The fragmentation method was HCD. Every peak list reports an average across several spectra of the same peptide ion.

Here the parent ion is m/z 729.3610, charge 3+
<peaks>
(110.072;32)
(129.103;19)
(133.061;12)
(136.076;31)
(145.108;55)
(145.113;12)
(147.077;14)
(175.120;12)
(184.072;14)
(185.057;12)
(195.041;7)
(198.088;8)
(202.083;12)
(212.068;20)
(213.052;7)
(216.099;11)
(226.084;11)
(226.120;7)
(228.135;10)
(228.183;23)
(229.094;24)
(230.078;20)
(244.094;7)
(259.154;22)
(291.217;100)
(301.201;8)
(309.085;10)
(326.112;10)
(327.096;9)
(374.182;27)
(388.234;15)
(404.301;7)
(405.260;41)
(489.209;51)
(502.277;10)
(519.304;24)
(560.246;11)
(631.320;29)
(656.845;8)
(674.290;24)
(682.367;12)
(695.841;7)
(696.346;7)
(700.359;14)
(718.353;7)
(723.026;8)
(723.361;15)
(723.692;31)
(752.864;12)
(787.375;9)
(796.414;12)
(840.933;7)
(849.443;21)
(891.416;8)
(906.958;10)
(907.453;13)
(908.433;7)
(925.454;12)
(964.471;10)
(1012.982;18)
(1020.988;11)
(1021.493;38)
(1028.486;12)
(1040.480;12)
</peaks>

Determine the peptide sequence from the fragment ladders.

In neutral form, the 3+ precursor at m/z 729.3610 has a mass of 2185.061 Da.

In the y series, reading runs from the C-terminus and begins at water plus a proton (19.018):
y1 291.217: +272.199 = K(+144.10)
y2 405.260: +114.043 = N
y3 519.304: +114.044 = N
y4 682.367: +163.063 = Y
y5 796.414: +114.047 = N
y6 925.454: +129.040 = E
y7 1040.480: +115.026 = D
Difference between MH+ and the last y ion: 1145.59 = residues not identified by this step

b ladder from the N-terminus, baseline proton = 1.007:
b1 259.154: +258.147 = N with the terminal +144.10
b2 374.182: +115.028 = D
b3 489.209: +115.027 = D
b4 560.246: +71.037 = A
b5 674.290: +114.044 = N
b6 787.375: +113.085 = L/I

Between the cleavages of b 787.375 and y 1040.480, by the precursor mass: 359.22 = perhaps K(+144.10) + S (order unknown)

Combined: (+144.10)-NDDANL{359.22}DENYNNK(+144.10). These steps give only the mass of each gap. Mass does not tell L from I, so L stands for either.

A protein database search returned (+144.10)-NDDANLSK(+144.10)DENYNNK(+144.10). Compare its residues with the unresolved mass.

The gap of 359.22 is SK(+144.10), calculated 359.229.
Its calculated mass is 2185.061 Da, and the precursor gives 2185.061.

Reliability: high
Annotated peaks: {"291.217": "y1", "405.260": "y2", "519.304": "y3", "682.367": "y4", "796.414": "y5", "925.454": "y6", "1040.480": "y7", "656.845": "y8(2+)", "700.359": "y9(2+)", "849.443": "y12(2+)", "906.958": "y13(2+)", "964.471": "y14(2+)", "259.154": "b1", "374.182": "b2", "489.209": "b3", "560.246": "b4", "674.290": "b5", "787.375": "b6", "631.320": "b9(2+)", "695.841": "b10(2+)", "752.864": "b11(2+)", "891.416": "b13(2+)", "388.234": "y2-17", "502.277": "y3-17", "908.433": "y6-17", "840.933": "y12-17(2+)", "723.361": "precursor-18(3+)", "723.692": "precursor-17(3+)", "216.099": "int EN-28", "226.084": "int EN-18", "228.135": "int NL", "229.094": "int NN", "244.094": "int EN", "136.076": "immonium Y", "145.108": "tag ion", "696.346": "b10(2+) M+1", "907.453": "y13(2+) M+1"}